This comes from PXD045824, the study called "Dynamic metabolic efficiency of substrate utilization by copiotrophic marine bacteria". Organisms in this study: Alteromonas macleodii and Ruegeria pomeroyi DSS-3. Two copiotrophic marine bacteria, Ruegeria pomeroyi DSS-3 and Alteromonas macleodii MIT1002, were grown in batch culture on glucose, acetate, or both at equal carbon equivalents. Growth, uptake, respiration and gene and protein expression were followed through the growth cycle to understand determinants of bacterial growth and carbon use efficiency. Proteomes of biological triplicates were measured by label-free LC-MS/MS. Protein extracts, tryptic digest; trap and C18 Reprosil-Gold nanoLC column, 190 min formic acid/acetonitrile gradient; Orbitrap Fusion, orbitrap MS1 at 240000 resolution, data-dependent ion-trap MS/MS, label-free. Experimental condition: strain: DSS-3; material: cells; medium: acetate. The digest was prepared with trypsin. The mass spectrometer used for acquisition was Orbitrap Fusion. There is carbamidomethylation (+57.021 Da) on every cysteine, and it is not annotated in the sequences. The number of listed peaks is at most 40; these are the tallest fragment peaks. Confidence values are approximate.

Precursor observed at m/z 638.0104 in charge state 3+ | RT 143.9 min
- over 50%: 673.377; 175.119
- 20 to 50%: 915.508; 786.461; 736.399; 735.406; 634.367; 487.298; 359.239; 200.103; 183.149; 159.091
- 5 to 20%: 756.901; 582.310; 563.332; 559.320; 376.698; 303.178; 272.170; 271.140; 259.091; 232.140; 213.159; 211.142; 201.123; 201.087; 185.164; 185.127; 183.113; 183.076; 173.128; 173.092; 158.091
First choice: LPPIDEAEAQLTAFLAGR (prob. 0.90)
Modified residues: none; Elemental formula: C86H138N22O27; Calculated monoisotopic mass: 1911.0102 Da; Error: -0.4 ppm; Source protein: methylated-DNA--[protein]-cysteine S-methyltransferase (SPO3311, Q5LNA1); Position in protein: 237-254; Species: Ruegeria pomeroyi
Peak assignments: 175.119 -> y1, 232.140 -> y2, 303.178 -> y3, 563.332 -> y5, 634.367 -> y6, 735.406 -> y7, 211.142 -> b2, 736.399 -> b7, 158.091 -> y1-NH3, 183.149 -> a2
Likely also present: LSIGCEPLEELWQALR/3 at m/z 638.66, with 201.123 -> b2, 359.239 -> y3, 487.298 -> y4, 673.377 -> y5, 786.461 -> y6, 915.508 -> y7